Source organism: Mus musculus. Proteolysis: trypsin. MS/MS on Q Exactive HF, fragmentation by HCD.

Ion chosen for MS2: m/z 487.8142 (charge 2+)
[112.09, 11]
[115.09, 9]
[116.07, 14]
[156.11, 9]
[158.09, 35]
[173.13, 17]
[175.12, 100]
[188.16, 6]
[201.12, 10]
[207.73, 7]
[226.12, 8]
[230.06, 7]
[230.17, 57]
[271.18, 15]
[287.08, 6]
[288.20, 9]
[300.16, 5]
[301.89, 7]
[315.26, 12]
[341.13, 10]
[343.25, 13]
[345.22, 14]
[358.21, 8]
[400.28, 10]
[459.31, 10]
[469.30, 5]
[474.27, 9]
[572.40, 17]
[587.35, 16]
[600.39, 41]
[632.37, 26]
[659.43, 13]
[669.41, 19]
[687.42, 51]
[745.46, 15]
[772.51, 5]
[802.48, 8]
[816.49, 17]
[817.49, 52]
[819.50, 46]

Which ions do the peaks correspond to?
112.09 [imm(R-NH3)], 158.09 [y1-NH3], 173.13 [internal-SL-CO], 175.12 [y1], 201.12 [internal-SL], 230.17 [intact tag], 271.18 [y2-NH3], 288.20 [y2], 315.26 [a1], 343.25 [b1], 358.21 [y3-NH3], 400.28 [b2], 459.31 [a3], 469.30 [b3-H2O], 572.40 [a4], 600.39 [b4], 632.37 [y6], 659.43 [a5], 669.41 [b5-H2O], 687.42 [b5]

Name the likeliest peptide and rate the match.
(tmt)-LGSLSLR
Reliability: 95%

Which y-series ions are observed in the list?
y1, y2 and y6.

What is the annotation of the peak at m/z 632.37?
You are looking at y6 at m/z 632.37, which corresponds to the last 6 residues (GSLSLR), charge 1+.

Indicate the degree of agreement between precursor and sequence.
The expected m/z is 487.8134, making the error +1.6 ppm.